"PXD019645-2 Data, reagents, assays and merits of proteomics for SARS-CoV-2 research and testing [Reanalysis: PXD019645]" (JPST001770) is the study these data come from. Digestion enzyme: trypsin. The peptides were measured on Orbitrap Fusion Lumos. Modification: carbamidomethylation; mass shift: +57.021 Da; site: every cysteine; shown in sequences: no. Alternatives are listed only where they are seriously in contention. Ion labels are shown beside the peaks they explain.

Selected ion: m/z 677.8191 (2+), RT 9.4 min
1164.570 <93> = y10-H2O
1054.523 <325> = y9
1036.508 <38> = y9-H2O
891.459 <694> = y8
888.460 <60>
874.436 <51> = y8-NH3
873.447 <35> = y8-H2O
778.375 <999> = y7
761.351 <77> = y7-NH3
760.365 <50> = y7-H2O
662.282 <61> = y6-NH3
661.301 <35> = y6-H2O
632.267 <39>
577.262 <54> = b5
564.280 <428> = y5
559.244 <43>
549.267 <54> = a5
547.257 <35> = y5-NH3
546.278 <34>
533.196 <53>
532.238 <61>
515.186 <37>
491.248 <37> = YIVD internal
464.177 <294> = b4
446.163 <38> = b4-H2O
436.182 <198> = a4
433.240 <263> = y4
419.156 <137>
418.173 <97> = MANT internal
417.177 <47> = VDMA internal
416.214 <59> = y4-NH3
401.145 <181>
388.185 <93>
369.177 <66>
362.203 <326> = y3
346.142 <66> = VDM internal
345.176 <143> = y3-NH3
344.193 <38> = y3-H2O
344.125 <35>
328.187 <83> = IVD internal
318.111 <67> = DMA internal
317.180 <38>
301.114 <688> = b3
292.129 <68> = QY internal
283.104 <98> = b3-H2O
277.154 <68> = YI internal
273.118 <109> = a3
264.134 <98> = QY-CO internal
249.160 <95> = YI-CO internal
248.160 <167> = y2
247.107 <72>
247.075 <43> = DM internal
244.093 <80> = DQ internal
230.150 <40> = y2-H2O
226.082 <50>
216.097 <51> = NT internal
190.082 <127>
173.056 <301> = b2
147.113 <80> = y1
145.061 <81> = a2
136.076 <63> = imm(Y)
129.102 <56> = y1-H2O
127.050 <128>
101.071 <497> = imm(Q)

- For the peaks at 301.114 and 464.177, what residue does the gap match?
  Peak-to-peak difference 163.063; matches tyrosine (Y), residue mass 163.063.

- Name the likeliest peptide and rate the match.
  - GDQYIVDMANTK (confidence 0.99)

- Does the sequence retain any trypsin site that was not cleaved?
  The peptide contains none.

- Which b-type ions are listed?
  b2, b3, b4 and b5.